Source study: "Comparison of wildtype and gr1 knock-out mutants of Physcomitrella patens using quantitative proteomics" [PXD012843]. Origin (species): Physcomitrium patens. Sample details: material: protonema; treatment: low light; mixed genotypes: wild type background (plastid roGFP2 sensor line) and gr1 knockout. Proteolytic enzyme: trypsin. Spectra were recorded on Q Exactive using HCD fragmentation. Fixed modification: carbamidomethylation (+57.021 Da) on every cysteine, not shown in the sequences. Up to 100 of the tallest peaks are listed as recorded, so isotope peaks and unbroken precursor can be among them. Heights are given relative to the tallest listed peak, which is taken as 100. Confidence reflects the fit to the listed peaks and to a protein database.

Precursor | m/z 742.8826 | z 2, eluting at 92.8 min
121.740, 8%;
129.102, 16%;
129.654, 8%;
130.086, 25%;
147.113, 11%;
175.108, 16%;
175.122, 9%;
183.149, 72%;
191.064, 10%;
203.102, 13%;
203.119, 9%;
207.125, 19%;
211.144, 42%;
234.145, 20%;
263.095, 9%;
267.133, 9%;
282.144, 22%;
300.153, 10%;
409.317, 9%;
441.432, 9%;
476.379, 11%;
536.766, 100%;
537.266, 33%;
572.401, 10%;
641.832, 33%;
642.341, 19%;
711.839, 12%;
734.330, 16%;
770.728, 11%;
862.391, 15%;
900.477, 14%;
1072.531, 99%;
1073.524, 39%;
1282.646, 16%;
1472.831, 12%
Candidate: TTPLPLQNEDAASK
Probability correct: 0.99
Theoretical neutral mass: 1483.7518 Da; Bond coverage: 7 of 13; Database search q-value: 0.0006; Protein: LHC-related protein (LOC112291867, A9SHE3); Location: 99-112; Organism: Physcomitrium patens; Residues the ladder does not order: P5-L6, N8-A12
Peak assignments:
129.10: y1-H2O
130.09: y1-NH3
147.11: y1
175.11: a2
183.15: int(PL-CO)
203.10: b2
211.14: int(PL)
234.15: y2
282.14: b3-H2O
300.15: b3
536.77: y10++
537.27: y10++ iso1
641.83: y12++
734.33: y7
862.39: y8
1072.53: y10
1282.65: y12